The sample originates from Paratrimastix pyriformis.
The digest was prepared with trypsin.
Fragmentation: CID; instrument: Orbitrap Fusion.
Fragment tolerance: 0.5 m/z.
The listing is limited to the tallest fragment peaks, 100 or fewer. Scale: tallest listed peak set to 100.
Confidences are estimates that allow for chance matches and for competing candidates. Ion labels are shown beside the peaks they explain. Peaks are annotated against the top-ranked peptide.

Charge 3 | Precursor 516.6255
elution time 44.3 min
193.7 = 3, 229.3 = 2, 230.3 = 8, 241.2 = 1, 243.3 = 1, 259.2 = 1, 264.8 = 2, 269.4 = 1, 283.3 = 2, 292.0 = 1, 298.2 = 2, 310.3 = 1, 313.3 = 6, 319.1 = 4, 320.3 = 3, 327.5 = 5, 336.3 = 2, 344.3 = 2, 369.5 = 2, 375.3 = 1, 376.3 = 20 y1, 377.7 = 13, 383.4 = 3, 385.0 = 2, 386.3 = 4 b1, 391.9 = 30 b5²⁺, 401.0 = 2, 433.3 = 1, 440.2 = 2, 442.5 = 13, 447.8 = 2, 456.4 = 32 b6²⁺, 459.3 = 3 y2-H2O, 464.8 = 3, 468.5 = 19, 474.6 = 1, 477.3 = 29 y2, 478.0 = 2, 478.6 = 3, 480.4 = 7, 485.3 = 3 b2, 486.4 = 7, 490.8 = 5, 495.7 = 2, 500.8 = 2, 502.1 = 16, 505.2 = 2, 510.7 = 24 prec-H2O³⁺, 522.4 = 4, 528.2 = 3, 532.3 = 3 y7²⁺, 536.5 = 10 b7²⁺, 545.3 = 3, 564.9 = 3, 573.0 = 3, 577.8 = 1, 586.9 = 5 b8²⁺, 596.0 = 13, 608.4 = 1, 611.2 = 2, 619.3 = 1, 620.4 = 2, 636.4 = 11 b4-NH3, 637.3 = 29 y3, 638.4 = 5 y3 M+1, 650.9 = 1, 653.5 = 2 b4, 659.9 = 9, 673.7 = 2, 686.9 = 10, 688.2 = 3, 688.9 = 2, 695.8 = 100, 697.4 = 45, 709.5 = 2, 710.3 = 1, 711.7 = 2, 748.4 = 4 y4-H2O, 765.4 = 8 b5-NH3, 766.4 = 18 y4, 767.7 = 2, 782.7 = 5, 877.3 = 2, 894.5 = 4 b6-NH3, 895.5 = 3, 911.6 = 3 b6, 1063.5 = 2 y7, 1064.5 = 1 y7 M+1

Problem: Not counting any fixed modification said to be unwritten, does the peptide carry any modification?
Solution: Yes. To report: a TMT 6/10/11-plex tag on the N-terminus, carbamidomethylation on C7 and a TMT 6/10/11-plex tag on K9.

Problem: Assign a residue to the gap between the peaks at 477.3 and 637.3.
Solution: For a gap of 160.0, the match is cysteine (C) with carbamidomethylation, with residue mass 160.0.

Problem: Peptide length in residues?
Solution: Residue count: 9.

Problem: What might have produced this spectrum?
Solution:
1. [+229.1629]-RVPAEEC[+57.0215]TK[+229.1629] - 99%

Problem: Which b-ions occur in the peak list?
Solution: b1, b2, b4, b5, b6, b7 and b8.

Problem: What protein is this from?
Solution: peptidylprolyl isomerase (PAPYR_3226, A0ABQ8UN35), residues 40 to 48.

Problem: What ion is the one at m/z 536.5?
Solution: The m/z 536.5 peak is b7²⁺, meaning the first 7 residues (RVPAEEC), charge 2+.